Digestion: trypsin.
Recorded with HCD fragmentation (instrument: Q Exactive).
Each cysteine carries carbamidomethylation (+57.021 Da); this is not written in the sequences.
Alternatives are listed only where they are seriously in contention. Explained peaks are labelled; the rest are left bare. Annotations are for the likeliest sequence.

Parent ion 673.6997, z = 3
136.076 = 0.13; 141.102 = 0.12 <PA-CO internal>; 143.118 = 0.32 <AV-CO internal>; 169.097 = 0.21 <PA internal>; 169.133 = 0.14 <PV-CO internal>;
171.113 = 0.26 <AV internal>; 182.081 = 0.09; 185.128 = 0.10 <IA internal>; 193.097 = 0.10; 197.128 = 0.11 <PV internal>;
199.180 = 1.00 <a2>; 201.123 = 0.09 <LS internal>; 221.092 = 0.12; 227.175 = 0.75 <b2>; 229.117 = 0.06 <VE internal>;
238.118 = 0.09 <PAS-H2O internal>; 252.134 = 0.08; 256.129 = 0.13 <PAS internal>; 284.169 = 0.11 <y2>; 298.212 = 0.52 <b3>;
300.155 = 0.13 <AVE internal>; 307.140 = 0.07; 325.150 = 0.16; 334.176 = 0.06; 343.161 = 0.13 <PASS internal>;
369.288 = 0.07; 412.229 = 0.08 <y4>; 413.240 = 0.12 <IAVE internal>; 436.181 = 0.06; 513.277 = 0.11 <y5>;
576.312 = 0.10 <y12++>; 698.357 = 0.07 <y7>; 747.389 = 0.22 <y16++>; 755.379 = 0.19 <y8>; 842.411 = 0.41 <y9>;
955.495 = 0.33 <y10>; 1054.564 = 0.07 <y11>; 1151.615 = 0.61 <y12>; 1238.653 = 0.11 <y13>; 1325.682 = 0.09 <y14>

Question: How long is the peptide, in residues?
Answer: 21 residues long.

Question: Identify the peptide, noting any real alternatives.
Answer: IIAVEPASSPVLSGGQTGAHK [99%]